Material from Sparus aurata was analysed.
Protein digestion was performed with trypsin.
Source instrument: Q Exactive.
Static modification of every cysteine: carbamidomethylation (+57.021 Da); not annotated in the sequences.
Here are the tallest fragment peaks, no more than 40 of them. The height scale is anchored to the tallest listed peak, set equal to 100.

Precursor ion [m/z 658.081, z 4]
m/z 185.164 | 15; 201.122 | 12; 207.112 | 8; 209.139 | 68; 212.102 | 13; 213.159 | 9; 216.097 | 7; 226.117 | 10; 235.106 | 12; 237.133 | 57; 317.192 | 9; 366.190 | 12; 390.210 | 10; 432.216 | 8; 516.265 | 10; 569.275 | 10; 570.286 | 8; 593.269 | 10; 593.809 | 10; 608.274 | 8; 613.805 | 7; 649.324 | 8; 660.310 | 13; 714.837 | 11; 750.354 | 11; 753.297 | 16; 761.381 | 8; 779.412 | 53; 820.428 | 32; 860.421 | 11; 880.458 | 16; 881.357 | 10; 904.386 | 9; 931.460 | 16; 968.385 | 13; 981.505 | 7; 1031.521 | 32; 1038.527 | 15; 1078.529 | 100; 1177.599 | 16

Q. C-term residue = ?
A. Arginine, R.

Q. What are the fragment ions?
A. 317.192 y3 | 432.216 y4 | 569.275 y5 | 779.412 y7 | 390.210 y7 2+ | 880.458 y8 | 981.505 y9 | 1038.527 y10 | 570.286 y11 2+ | 613.805 y12 2+ | 714.837 y14 2+ | 750.354 y15 2+ | 213.159 b2 | 820.428 b8 | 1031.521 b10 | 516.265 b10 2+ | 185.164 a2

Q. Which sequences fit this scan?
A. VLLNHGADPNVADSSTGTTPLHDAAR
Confidence: secure, 99%
Other contenders: nothing close

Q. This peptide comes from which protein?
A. Cyclin-dependent kinase inhibitor 2A/B (p15, inhibits CDK4) (cdkn2a/b, A0A671X0X5), residues 53 to 78.